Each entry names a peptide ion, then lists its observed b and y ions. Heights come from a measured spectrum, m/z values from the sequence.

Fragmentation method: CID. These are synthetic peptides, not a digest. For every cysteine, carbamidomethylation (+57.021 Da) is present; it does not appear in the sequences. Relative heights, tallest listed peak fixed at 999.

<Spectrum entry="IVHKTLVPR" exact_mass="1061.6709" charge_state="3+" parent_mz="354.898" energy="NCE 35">
<mass_to_charge>186.1237 213.1598 239.6604 242.6657 272.1717 290.1843 293.1896 346.7263 371.2401 396.2605 425.7665 475.3007 478.3136 484.3242 579.3613 585.3719 713.4669</mass_to_charge>
<rel_int>30 120 30 10 220 30 20 60 90 220 999 450 80 60 20 70 20</rel_int>
<assignment>"y_3 2+" "b_2" "b_4 2+" "y_4 2+" "y_2" "b_5 2+" "y_5 2+" "b_6 2+" "y_3" "b_7 2+" "y_7 2+" "y_8 2+" "b_4" "y_4" "b_5" "y_5" "y_6"</assignment>
</Spectrum>

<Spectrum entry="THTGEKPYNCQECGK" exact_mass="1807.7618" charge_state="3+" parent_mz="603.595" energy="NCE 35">
<mass_to_charge>239.1139 340.1616 364.1649 526.2256 578.2315 594.7587 621.2661 642.2790 654.3206 706.8003 723.3093 735.3110 781.2968 785.8348 831.8354 895.3397 1155.4558</mass_to_charge>
<rel_int>170 20 40 20 80 60 10 40 10 10 20 490 30 999 40 20 50</rel_int>
<assignment>"b_2" "b_3" "y_3" "b_5" "y_9 2+" "b_10 2+" "y_5" "y_10 2+" "b_6" "y_11 2+" "b_12 2+" "y_12 2+" "y_6" "y_13 2+" "b_14 2+" "y_7" "y_9"</assignment>
</Spectrum>

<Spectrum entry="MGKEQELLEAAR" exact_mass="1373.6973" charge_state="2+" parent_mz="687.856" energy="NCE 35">
<mass_to_charge>246.1561 317.1642 352.1576 401.2269 408.6996 446.2068 465.2562 529.7775 559.3198 565.2816 574.2654 593.8250 600.8001 622.3357 672.4039 703.3079 801.4465 816.3920 929.4761 1058.5187 1129.5558 1186.6426 1200.5929 1243.6641</mass_to_charge>
<rel_int>81 283 27 378 81 716 13 81 500 81 270 864 81 472 580 162 432 203 999 864 108 27 122 40</rel_int>
<assignment>"y_2" "b_3" "b_6 2+" "y_7 2+" "b_7 2+" "b_4" "y_8 2+" "y_9 2+" "y_5" "b_10 2+" "b_5" "y_10 2+" "b_11 2+" "y_11 2+" "y_6" "b_6" "y_7" "b_7" "b_8" "b_9" "b_10" "y_10" "b_11" "y_11"</assignment>
</Spectrum>

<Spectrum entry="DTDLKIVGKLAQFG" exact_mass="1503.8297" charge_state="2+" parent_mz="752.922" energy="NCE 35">
<mass_to_charge>217.0819 223.1077 332.1089 351.1663 410.2398 422.2034 445.1929 485.7820 530.8293 535.2875 542.3240 573.2878 577.8426 587.3713 641.8719 644.8848 663.3824 686.3719 695.4086 715.4061 720.4039 785.4404 819.4723 842.4618 932.5564 970.5568 1060.6514 1083.6409 1154.6780 1173.7354 1282.7366 1288.7623</mass_to_charge>
<rel_int>10 20 380 60 30 30 340 20 170 120 60 160 50 390 190 380 200 779 679 380 959 879 969 160 999 240 350 250 300 30 60 20</rel_int>
<assignment>"b_2" "y_2" "b_3" "y_3" "y_8 2+" "y_4" "b_4" "b_9 2+" "y_10 2+" "y_5" "b_10 2+" "b_5" "b_11 2+" "y_11 2+" "b_12 2+" "y_12 2+" "y_6" "b_6" "y_13 2+" "b_13 2+" "y_7" "b_7" "y_8" "b_8" "y_9" "b_9" "y_10" "b_10" "b_11" "y_11" "b_12" "y_12"</assignment>
</Spectrum>

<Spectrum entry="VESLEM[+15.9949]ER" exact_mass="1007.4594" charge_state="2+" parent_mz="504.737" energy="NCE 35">
<mass_to_charge>175.1190 229.1183 304.1616 316.1503 390.6815 429.2344 451.1969 455.2028 558.2770 580.2396 693.3236 705.3124 780.3557 834.3550 909.3982</mass_to_charge>
<rel_int>20 330 30 50 80 30 70 50 30 190 90 10 999 20 30</rel_int>
<assignment>"y_1" "b_2" "y_2" "b_3" "y_6 2+" "b_4" "y_3" "y_7 2+" "b_5" "y_4" "y_5" "b_6" "y_6" "b_7" "y_7"</assignment>
</Spectrum>

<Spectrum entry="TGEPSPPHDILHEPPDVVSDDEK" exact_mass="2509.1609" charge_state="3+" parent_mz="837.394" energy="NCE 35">
<mass_to_charge>276.1554 288.1190 391.1823 472.2038 550.7590 593.2413 615.2802 641.3148 683.8097 692.3098 705.8361 740.3517 754.3624 791.3781 796.8937 803.3682 860.4023 906.4051 909.9365 918.3952 922.9367 959.4707 971.4631 1003.4578 1019.9894 1031.4792 1060.5001 1063.5055 1100.5106 1112.0319 1118.0137 1144.5634 1182.5349 1229.5532 1281.6222 1410.6648</mass_to_charge>
<rel_int>38 38 25 25 480 38 25 76 63 63 480 25 51 63 76 25 51 25 25 51 38 51 76 63 544 25 63 114 443 999 253 51 51 51 25 139</rel_int>
<assignment>"y_2" "b_3" "y_3" "b_5" "y_10 2+" "y_5" "y_11 2+" "b_12 2+" "y_12 2+" "y_6" "b_13 2+" "y_13 2+" "b_14 2+" "y_7" "y_14 2+" "b_8" "b_16 2+" "y_8" "b_17 2+" "b_9" "y_16 2+" "b_18 2+" "y_17 2+" "y_9" "y_18 2+" "b_10" "b_20 2+" "y_19 2+" "y_10" "y_20 2+" "b_21 2+" "b_11" "b_22 2+" "y_11" "b_12" "b_13"</assignment>
</Spectrum>

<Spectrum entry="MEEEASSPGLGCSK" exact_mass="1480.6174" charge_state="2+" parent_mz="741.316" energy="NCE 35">
<mass_to_charge>234.1448 261.0904 390.1329 394.1755 451.1969 482.2318 519.1755 546.7531 564.2810 590.2126 611.2744 621.3025 675.7957 677.2447 718.3552 764.2767 805.3873 861.3295 892.4193 918.3510 963.4564 1031.4351 1088.4564 1092.4990 1221.5416 1248.4871 1335.5192</mass_to_charge>
<rel_int>20 80 70 30 160 20 130 80 40 200 130 110 50 280 999 190 460 20 519 30 290 80 40 180 140 40 50</rel_int>
<assignment>"y_2" "b_2" "b_3" "y_3" "y_4" "y_10 2+" "b_4" "y_11 2+" "y_5" "b_5" "y_12 2+" "y_6" "y_13 2+" "b_6" "y_7" "b_7" "y_8" "b_8" "y_9" "b_9" "y_10" "b_10" "b_11" "y_11" "y_12" "b_12" "b_13"</assignment>
</Spectrum>

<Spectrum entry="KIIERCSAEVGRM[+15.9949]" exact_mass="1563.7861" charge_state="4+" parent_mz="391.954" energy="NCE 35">
<mass_to_charge>166.0532 190.0916 239.6257 296.4971 304.1471 320.1761 320.7107 322.1544 355.2704 363.1903 379.1758 383.1816 396.2131 415.2203 441.8763 444.2420 467.2540 478.2442 479.5710 479.7606 484.3130 544.2819 593.8161 607.2868</mass_to_charge>
<rel_int>20 20 130 20 20 40 20 20 20 190 370 110 10 20 10 130 30 150 30 260 10 999 50 30</rel_int>
<assignment>"y_1" "y_3 2+" "y_4 2+" "b_7 3+" "y_5 2+" "b_8 3+" "b_5 2+" "y_2" "b_3" "b_9 3+" "y_3" "y_7 2+" "b_10 3+" "b_11 3+" "y_11 3+" "b_7 2+" "b_12 3+" "y_4" "y_12 3+" "b_8 2+" "b_4" "b_9 2+" "b_10 2+" "y_5"</assignment>
</Spectrum>